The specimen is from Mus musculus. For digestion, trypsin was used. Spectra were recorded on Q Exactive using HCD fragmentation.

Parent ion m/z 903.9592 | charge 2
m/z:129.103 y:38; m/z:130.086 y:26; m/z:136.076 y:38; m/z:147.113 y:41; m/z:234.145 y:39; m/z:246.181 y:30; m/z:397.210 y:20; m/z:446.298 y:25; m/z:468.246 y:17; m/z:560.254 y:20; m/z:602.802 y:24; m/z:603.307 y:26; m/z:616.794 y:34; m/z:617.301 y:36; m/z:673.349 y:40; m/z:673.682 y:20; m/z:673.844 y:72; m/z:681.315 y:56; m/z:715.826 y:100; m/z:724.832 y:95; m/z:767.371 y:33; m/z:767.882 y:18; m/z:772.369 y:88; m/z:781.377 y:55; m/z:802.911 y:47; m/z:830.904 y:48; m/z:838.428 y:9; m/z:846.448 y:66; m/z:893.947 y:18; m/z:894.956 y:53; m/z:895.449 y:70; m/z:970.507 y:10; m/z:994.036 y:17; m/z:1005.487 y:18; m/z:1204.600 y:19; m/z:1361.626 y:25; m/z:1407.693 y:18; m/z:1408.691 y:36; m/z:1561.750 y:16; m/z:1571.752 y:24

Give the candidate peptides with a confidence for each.
DNYRFAHTNIESLVK
Conf.: almost certain, 99%

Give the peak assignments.
129.103  y1-H2O
130.086  y1-NH3
136.076  imm(Y)
147.113  y1
246.181  y2
446.298  y4
560.254  b9++
616.794  b10++
617.301  b10++ isotope
681.315  b11++
715.826  b12-H2O++
724.832  b12++
772.369  b13-H2O++
781.377  b13++
830.904  b14++
846.448  y14++
894.956  parent-H2O++
895.449  parent-NH3++
1361.626  b11
1561.750  b13

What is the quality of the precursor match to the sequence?
The theoretical m/z is 903.9603, which gives an error of -1.2 ppm.